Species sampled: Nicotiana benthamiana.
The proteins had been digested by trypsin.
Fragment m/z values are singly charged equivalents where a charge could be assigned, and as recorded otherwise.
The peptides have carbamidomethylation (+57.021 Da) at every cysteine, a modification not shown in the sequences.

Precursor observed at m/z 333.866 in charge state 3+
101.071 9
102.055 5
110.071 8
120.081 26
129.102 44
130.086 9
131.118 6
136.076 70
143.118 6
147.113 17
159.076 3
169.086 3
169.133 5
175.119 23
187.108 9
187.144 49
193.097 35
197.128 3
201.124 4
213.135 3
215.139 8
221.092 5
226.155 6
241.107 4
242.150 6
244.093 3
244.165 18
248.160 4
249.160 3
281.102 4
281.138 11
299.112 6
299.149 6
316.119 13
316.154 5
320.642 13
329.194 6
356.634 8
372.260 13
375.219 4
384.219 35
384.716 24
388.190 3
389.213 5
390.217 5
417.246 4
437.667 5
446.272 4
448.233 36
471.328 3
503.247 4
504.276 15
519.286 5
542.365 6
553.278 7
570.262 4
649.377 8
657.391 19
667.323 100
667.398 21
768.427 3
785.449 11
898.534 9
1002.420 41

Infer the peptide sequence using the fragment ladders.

Precursor m/z 333.866 at 3+ works out to 998.576 Da neutral mass.

y ions: C-terminus first, starting mass water plus a proton (19.018):
y1 147.113: +128.095 = K
y2 244.165: +97.052 = P
y3 372.260: +128.095 = K
y4 471.328: +99.068 = V
y5 542.365: +71.037 = A
y6 657.391: +115.026 = D
y7 785.449: +128.058 = Q
y8 898.534: +113.085 = L/I
MH+ - last y ion: 101.05 = T

The peptide TLQDAVKPK is the match, with a theoretical mass of 998.576 Da. The mass differences alone cannot distinguish L from I.

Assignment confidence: 99%
Marked peaks: 101.071 imm(Q), 129.102 y1-H2O, 130.086 y1-NH3, 147.113 y1, 187.144 a2, 197.128 b2-H2O, 215.139 b2, 226.155 y2-H2O, 244.165 y2, 372.260 y3, 384.219 y7-H2O++, 384.716 y7-NH3++, 471.328 y4, 542.365 y5, 657.391 y6, 768.427 y7-NH3, 785.449 y7, 898.534 y8